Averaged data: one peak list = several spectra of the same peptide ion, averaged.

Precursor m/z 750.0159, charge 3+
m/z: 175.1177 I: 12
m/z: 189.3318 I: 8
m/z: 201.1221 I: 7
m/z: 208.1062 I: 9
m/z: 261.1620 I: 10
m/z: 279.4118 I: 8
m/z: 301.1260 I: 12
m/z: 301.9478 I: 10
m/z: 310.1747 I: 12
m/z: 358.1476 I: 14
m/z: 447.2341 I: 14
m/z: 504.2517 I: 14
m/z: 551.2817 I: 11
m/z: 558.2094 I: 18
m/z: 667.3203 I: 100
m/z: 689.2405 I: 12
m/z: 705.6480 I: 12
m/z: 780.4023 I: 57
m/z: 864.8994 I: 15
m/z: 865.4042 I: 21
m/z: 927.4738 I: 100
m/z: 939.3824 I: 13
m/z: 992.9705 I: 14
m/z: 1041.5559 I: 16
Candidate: ASLSC[Carbamidomethyl]SM[Oxidation]RSDTKQLYEAER (90%)
Mods: carbamidomethylation on C5 and oxidation on M7
Theoretical neutral mass: 2247.0260 Da
Matched intensity: 39%
Order taken from the database: A1-C5, S6-Q13, E16-E18
Peak annotations:
| m/z | ion |
|---|---|
| 175.1177 | y1 |
| 504.2517 | y4 |
| 667.3203 | y5 |
| 780.4023 | y6 |
| 865.4042 | y14²⁺ |

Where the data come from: Organism(s): Mus musculus. Precursor fragmentation: HCD.